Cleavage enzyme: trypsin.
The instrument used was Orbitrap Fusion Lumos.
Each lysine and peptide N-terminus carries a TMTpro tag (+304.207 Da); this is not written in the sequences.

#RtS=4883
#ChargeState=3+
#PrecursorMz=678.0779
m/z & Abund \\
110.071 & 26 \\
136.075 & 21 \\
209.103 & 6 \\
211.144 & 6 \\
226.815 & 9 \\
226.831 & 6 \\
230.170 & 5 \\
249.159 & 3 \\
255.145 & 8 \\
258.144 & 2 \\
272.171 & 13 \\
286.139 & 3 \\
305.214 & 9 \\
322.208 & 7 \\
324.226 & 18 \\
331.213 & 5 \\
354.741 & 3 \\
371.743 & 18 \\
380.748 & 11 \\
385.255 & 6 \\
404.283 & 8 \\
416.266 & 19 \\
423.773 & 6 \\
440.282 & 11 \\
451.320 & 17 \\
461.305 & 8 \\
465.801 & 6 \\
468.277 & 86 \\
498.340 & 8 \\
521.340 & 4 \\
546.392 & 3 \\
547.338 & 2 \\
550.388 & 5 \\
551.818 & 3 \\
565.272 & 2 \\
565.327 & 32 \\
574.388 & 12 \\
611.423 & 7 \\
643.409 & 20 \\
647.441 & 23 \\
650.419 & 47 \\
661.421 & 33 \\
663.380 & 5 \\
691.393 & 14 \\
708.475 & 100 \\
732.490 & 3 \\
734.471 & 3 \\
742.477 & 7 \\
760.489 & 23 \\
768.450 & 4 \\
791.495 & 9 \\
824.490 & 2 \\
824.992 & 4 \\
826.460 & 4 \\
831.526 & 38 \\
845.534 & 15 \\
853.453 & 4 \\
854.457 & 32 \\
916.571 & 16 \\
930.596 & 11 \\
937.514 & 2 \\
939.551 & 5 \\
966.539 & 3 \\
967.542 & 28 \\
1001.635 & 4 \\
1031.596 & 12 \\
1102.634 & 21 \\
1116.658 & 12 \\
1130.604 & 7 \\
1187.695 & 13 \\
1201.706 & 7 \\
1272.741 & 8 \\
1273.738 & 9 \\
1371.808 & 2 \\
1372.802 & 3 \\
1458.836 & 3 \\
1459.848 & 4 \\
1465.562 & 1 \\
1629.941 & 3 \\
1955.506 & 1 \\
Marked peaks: y2 +PR 272.171, y3 +I 385.255, y4 +L 498.340, y5 +L 611.423, y6 +P 708.475, y6^2 354.741, y7 +H 845.534, y8 +A 916.571, y9 +D 1031.596, y10 +A 1102.634, y10^2 551.818, y11 +V 1201.706, y12 +A 1272.741, y13 +V 1371.808, y14 +S 1458.836, b1 +V 404.283, b2 +G 461.305, b3 +L 574.388, b4 +S 661.421, b5 +V 760.489, b6 +A 831.526, b7 +V 930.596, b8 +A 1001.635, b9 +D 1116.658, b10 +A 1187.695, b14^2 824.490, y2-NH3 255.145, b4-H2O 643.409, b5-H2O 742.477, a3 546.392, a5 732.490, int. AH 209.103, int. PL 211.144, int. GLS 258.144, int. VAD 286.139, int. PLL 324.226, imm(H) 110.071, whole tag 305.214, y12 M+1 1273.738, y13 M+1 1372.802, y14 M+1 1459.848
Hits:
#1 VGLSVAVADAHPLLIPR, 99%
Chemical formula: C87[13C]7H159N23[15N]2O24 | Bond coverage: 15 of 16 | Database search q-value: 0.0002 | Stretches of unproven order: P16-R17